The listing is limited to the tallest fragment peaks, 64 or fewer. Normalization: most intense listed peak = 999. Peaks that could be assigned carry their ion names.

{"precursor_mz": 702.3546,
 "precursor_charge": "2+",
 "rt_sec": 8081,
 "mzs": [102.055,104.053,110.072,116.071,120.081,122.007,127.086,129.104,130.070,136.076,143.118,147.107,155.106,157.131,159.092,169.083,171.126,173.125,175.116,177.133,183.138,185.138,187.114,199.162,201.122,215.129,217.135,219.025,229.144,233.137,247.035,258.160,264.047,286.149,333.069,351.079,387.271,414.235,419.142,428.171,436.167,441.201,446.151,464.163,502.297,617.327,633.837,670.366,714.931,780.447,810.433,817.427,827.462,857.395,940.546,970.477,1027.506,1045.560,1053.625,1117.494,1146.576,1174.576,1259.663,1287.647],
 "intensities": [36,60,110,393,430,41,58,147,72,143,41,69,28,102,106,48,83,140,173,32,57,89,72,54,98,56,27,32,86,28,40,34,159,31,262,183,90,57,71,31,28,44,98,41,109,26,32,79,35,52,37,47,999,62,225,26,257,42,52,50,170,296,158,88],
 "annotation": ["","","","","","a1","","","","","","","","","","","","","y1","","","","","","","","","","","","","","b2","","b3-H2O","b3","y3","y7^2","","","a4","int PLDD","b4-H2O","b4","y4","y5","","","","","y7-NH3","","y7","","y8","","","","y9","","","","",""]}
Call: C(mmts)NSLLPLDDIVR
Probability: 99%
Molecular formula: C59H102N16O19S2; Bonds covered: 8 of 11; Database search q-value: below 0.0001; Measured neutral mass: 1402.695 Da; Stretches of unproven order: C1-N2, P6-L7, I10-V11

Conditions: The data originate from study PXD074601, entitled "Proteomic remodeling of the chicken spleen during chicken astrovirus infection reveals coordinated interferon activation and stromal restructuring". Source organism: Gallus gallus. Proteolytic enzyme: trypsin. MS instrument: Q Exactive.